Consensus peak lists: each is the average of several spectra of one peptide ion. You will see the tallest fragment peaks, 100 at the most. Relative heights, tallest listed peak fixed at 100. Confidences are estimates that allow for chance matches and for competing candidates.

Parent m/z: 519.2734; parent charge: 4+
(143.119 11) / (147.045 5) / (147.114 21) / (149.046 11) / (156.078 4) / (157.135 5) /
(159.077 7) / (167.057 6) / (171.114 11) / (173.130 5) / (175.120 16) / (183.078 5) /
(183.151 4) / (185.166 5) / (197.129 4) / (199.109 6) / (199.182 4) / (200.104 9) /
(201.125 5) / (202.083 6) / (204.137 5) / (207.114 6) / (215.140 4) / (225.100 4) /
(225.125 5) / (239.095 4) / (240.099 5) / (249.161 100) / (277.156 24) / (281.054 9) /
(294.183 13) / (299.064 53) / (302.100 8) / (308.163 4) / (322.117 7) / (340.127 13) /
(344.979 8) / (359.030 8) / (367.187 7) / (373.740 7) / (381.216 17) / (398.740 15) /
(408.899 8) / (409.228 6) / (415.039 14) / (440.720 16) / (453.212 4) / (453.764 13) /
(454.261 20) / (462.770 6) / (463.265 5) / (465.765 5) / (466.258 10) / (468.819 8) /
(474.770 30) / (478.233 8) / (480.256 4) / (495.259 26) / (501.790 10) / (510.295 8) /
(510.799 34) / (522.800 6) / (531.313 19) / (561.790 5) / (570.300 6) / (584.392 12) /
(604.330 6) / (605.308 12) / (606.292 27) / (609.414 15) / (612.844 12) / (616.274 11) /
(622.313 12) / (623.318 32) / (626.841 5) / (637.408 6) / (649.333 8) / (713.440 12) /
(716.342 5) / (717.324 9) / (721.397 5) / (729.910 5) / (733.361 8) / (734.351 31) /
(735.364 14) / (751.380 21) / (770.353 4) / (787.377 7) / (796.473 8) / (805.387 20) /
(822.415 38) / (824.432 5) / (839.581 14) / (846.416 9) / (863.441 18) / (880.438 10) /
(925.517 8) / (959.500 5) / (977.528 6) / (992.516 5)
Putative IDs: {"YLSDHPKLQGIAQQNSFK": "99%"}
Elemental formula: C93H144N26O28
Monoisotopic mass: 2073.0643 Da
Residues whose order the peaks leave open: Y1-L2, S3-H5, P6-Q9
Peak identities:
y1 147.114
a2 249.161
b2 277.156
y2 294.183
int. SDH-18 322.117
int. SDH 340.127
y6-18^2 367.187
y3 381.216
int. LSDH 453.212
y4-17 478.233
y4 495.259
b10-17^2 561.790
b10^2 570.300
y5-18 605.308
y5-17 606.292
b5 616.274
y5 623.318
b11^2 626.841
int. PKLQGI 637.408
y13-17^2 721.397
y13^2 729.910
y6-18 733.361
y6-17 734.351
y6-17 13C 735.364
y6 751.380
y7-17 805.387
y7 822.415
y9 992.516

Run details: The sample material stems from Escherichia coli. The method of fragmentation was HCD.